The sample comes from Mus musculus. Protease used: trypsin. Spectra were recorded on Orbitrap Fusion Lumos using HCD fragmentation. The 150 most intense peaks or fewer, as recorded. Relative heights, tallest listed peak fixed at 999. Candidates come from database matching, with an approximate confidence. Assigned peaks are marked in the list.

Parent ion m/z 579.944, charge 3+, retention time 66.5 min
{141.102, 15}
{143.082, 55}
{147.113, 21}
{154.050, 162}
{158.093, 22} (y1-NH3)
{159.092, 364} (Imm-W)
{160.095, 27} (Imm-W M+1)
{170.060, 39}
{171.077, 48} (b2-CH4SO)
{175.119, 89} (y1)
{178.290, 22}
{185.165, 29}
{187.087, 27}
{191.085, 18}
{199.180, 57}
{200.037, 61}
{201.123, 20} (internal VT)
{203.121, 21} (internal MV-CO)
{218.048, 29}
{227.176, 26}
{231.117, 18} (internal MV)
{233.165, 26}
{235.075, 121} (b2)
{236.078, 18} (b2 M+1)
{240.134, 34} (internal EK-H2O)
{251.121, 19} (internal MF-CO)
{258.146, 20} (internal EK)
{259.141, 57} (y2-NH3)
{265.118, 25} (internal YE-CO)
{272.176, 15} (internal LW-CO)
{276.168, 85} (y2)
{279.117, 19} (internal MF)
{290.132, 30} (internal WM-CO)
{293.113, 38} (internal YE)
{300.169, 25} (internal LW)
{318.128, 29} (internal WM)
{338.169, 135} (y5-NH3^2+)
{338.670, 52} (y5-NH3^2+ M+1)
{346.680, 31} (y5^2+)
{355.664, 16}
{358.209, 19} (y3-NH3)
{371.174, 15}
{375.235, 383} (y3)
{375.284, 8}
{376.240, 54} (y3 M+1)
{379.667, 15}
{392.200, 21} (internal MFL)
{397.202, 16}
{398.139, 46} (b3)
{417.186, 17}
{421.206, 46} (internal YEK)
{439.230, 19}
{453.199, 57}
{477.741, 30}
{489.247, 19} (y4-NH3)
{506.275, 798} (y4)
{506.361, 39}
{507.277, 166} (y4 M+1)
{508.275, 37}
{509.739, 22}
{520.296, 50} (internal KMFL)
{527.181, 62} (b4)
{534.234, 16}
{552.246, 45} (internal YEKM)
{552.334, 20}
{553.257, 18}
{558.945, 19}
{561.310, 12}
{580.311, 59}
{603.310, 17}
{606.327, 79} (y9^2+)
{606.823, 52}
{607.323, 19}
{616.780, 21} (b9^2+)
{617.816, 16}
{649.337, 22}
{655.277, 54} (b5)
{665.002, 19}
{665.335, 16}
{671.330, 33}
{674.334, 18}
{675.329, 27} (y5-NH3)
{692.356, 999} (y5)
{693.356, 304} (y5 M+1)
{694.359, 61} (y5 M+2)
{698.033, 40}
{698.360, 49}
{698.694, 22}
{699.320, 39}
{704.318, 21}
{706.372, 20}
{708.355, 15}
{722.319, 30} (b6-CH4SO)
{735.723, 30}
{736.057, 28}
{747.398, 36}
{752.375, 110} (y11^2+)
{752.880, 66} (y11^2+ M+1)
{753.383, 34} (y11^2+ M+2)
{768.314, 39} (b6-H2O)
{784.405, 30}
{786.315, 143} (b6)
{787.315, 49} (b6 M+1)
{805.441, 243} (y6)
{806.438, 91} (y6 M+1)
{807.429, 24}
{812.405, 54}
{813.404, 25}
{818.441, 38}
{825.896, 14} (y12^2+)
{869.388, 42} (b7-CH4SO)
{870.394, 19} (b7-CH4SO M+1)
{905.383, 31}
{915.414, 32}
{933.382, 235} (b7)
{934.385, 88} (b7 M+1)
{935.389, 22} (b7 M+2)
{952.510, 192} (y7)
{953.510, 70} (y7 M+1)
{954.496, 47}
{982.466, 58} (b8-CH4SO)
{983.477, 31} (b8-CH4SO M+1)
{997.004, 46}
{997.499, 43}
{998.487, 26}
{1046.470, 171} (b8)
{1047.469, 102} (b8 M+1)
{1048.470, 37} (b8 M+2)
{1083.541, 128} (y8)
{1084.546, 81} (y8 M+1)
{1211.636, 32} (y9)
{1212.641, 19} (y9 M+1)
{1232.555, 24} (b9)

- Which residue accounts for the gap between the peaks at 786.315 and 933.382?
  Delta = 147.067; match: phenylalanine (F) (residue mass 147.068).

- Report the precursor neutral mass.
  The value is 1736.810 Da, the product of (m/z − 1.00728) and 3.

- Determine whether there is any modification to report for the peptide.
  Yes, it bears oxidation on M2.

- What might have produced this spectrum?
  * SM[+15.9949]YEKMFLWMVTR [very high]

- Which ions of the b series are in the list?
  b2, b3, b4, b5, b6, b7, b8 and b9.